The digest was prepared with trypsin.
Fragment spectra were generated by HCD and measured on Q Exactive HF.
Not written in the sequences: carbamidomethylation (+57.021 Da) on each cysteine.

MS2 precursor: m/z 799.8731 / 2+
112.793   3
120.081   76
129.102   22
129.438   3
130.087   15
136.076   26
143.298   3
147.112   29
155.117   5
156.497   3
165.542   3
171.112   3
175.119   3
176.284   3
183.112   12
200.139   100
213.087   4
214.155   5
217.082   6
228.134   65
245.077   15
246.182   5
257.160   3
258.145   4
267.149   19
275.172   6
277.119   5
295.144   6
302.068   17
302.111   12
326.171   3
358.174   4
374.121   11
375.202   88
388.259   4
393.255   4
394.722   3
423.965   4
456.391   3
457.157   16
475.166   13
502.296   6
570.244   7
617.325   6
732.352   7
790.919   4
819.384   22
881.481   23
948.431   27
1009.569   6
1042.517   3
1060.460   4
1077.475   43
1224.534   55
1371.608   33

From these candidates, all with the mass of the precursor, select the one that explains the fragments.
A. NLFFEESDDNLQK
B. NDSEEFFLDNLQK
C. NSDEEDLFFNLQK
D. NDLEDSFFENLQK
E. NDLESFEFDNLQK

Candidate A. Matches among the b and y ions: 13 for A, 5 for B, 4 for C, 4 for D and 5 for E.

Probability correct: 99%
Annotated peaks: y1 at 147.11, y2 at 275.17, y3 at 388.26, y4 at 502.30, y5 at 617.33, y6 at 732.35, y7 at 819.38, y8 at 948.43, y9 at 1077.48, y10 at 1224.53, y11 at 1371.61, b2 at 228.13, b3 at 375.20, y1-18 at 129.10, y1-17 at 130.09, y2-18 at 257.16, y2-17 at 258.15, y9-17 at 1060.46, b3-17 at 358.17, a2 at 200.14, ES internal at 217.08, FF-28 internal at 267.15, FE internal at 277.12, FF internal at 295.14, Imm-F at 120.08
Probably mixed in: DEETLKPVEYFVK (2+), giving b2 at 245.08, y2 at 246.18, b3 at 374.12, b4 at 475.17, y7 at 881.48, y8 at 1009.57